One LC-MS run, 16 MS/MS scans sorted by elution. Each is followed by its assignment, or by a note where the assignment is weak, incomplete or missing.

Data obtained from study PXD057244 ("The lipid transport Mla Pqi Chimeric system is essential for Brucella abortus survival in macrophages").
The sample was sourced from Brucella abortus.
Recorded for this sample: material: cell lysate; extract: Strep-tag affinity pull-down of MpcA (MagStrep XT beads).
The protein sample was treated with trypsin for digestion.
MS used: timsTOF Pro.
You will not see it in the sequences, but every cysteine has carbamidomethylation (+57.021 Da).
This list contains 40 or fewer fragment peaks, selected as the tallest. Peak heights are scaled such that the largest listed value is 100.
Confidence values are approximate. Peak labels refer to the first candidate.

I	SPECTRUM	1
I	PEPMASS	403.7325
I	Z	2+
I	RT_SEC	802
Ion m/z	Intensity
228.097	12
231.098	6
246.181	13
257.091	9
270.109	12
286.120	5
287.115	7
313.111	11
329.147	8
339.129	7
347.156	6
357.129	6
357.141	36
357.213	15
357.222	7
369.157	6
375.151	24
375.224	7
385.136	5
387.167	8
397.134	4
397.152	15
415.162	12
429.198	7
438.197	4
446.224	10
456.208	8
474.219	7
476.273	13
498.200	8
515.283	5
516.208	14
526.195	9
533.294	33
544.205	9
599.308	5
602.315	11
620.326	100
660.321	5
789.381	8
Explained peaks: -
Proposed sequence: none found
Precursor neutral mass: 805.450 Da

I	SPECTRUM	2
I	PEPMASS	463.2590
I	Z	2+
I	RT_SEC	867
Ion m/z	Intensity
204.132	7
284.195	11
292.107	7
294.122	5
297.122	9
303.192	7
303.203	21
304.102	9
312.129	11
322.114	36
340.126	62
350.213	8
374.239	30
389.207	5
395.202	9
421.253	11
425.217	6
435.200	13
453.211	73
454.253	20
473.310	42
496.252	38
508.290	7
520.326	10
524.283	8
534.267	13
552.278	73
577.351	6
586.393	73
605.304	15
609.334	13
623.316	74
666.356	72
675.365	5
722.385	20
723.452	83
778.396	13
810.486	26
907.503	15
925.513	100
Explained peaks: -
Proposed sequence: no confident match
Precursor neutral mass: 924.503 Da

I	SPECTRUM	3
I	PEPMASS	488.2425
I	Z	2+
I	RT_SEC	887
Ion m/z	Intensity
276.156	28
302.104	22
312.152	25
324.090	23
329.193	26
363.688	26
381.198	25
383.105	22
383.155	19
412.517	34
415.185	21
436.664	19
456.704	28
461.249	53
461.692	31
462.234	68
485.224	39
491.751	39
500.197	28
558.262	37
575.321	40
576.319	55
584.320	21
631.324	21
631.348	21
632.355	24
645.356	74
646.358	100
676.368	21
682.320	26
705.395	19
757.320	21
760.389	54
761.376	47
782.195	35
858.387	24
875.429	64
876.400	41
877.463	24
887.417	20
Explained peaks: -
Proposed sequence: not identified
Precursor neutral mass: 974.470 Da

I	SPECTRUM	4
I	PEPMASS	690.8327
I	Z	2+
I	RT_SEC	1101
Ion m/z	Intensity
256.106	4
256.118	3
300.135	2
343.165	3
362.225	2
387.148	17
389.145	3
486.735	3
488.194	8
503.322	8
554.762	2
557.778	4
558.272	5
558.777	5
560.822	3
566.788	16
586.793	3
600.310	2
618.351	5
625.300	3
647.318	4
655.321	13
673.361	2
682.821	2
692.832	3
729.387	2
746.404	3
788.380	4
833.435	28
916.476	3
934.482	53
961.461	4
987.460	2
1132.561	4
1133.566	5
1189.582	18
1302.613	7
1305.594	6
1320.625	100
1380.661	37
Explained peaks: -
Proposed sequence: no peptide assigned
Precursor neutral mass: 1379.651 Da

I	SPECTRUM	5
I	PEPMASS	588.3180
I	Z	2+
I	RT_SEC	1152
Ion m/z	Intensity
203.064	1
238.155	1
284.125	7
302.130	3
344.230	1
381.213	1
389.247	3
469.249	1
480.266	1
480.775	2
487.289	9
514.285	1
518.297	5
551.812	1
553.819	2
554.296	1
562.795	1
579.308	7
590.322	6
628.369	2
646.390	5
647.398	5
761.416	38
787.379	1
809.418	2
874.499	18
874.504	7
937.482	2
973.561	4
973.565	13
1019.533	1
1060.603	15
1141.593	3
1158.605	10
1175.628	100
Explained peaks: -
Proposed sequence: none found
Precursor neutral mass: 1174.621 Da

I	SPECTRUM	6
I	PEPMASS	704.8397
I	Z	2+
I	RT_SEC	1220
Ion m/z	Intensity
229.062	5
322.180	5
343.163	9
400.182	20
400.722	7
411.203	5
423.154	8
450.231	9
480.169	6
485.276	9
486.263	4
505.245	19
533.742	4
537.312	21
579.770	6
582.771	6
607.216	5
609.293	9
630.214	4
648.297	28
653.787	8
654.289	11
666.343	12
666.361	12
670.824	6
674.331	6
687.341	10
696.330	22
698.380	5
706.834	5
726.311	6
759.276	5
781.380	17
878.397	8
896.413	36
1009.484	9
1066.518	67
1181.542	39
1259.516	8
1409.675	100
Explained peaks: -
Proposed sequence: unassigned
Precursor neutral mass: 1407.665 Da
Several fragments fit a peptide of similar m/z: LNNGLDDESKFR (2+, m/z 704.35): 537.312 (y_4); 666.361 (y_5); 781.380 (y_6); 896.413 (y_7); 1066.518 (y_9)

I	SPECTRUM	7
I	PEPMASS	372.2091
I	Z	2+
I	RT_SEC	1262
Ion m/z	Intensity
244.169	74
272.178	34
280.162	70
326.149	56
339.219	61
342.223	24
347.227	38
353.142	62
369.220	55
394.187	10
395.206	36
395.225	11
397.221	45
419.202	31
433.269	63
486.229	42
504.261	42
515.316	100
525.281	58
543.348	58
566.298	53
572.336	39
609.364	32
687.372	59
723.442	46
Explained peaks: -
Proposed sequence: none found
Precursor neutral mass: 742.404 Da

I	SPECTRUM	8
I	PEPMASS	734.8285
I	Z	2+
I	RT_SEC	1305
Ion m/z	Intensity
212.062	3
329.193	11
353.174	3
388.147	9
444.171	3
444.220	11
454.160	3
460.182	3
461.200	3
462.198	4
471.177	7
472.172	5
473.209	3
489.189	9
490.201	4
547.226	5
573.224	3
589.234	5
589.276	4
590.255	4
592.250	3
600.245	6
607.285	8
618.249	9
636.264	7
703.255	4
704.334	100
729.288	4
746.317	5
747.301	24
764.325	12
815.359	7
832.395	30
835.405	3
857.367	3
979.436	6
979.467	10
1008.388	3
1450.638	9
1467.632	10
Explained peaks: -
Proposed sequence: no peptide assigned
Precursor neutral mass: 1467.642 Da

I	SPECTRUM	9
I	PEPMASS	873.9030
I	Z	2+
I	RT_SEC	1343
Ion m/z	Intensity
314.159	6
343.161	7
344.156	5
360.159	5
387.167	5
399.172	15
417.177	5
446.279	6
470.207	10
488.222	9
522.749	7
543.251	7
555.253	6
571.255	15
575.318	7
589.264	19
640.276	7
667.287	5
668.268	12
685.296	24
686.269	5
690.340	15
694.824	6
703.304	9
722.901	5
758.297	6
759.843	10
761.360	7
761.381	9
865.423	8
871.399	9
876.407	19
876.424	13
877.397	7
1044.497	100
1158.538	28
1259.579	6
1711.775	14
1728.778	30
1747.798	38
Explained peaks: -
Proposed sequence: not identified
Precursor neutral mass: 1745.791 Da
Several fragments fit a peptide of similar m/z: EVMGATNPANADEGTIR (2+, m/z 873.40): 360.159 (b_3); 575.318 (y_5); 589.264 (b_6); 690.340 (y_6); 703.304 (b_7); 761.381 (y_7); 871.399 (b_9)

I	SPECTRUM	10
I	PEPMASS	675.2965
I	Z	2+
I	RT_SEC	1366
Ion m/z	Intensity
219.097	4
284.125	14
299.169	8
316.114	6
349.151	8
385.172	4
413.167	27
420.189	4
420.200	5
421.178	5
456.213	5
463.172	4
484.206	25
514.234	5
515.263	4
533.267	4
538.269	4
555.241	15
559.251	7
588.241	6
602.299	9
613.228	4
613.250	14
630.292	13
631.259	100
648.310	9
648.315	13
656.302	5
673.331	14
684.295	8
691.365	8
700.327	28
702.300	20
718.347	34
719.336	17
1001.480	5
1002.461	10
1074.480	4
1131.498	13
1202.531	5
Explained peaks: -
Proposed sequence: none found
Precursor neutral mass: 1348.578 Da

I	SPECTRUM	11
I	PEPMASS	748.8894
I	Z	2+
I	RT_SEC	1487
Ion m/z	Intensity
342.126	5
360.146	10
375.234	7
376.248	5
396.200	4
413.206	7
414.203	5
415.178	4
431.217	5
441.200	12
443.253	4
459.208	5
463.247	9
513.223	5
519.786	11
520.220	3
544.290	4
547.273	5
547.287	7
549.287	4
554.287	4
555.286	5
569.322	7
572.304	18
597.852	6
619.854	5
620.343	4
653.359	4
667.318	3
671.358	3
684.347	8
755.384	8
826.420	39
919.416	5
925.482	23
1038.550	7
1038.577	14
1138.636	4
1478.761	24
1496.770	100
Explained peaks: -
Proposed sequence: no confident match
Precursor neutral mass: 1495.764 Da

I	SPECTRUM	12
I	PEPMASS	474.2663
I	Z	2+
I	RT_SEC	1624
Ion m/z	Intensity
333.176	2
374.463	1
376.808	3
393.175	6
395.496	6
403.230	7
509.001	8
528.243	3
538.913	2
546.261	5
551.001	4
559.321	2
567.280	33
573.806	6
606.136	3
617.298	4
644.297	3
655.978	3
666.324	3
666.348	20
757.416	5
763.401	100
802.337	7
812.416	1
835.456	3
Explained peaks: -
Proposed sequence: unidentified
Precursor neutral mass: 946.518 Da

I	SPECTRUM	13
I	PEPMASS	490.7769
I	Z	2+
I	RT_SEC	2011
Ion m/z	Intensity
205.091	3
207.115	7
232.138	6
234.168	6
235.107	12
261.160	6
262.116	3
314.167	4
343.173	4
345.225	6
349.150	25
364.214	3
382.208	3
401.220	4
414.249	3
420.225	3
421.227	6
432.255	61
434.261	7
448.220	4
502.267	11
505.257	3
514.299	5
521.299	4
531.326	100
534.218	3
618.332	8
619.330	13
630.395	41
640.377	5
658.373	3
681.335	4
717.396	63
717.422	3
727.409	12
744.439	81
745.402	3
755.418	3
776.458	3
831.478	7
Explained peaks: 232.138 (y_2 +GR); 343.173 (y_3-H2O); 432.255 (b_3-H2O); 531.326 (b_4-H2O)
Proposed sequence: HRRVAEGR
Posterior probability: 30%
Precursor neutral mass: 979.539 Da
Apparently also in the isolation window: SFNVVSLGR (2+, m/z 489.77): 235.107 (b_2); 345.225 (y_3); 349.150 (b_3); 448.220 (b_4); 630.395 (y_6); 744.439 (y_7)

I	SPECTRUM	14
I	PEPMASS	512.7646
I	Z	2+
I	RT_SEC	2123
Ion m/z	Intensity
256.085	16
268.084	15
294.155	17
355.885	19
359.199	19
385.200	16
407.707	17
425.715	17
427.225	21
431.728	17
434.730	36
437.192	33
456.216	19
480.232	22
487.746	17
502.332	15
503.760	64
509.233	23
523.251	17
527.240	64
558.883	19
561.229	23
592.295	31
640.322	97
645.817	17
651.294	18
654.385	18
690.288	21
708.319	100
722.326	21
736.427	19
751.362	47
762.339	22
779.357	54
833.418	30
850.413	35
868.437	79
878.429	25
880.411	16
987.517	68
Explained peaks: -
Proposed sequence: no peptide assigned
Precursor neutral mass: 1023.515 Da

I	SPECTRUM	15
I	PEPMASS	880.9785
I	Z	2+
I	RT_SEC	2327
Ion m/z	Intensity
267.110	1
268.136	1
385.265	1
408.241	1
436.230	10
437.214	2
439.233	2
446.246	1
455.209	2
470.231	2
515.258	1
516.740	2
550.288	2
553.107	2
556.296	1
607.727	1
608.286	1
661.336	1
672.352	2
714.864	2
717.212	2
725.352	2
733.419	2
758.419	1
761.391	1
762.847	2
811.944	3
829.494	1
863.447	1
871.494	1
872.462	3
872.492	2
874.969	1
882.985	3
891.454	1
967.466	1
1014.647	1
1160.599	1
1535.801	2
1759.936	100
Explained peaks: -
Proposed sequence: none found
Precursor neutral mass: 1759.942 Da

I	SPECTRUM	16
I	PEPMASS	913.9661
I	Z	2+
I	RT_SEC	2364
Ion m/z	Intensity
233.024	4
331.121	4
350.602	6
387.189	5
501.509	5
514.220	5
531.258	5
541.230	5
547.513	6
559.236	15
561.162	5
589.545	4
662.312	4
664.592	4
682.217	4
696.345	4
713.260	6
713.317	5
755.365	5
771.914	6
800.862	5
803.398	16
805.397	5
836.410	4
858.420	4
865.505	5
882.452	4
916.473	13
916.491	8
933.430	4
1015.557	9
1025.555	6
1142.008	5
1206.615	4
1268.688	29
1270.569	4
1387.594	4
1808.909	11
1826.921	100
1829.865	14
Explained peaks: -
Proposed sequence: unidentified
Precursor neutral mass: 1825.918 Da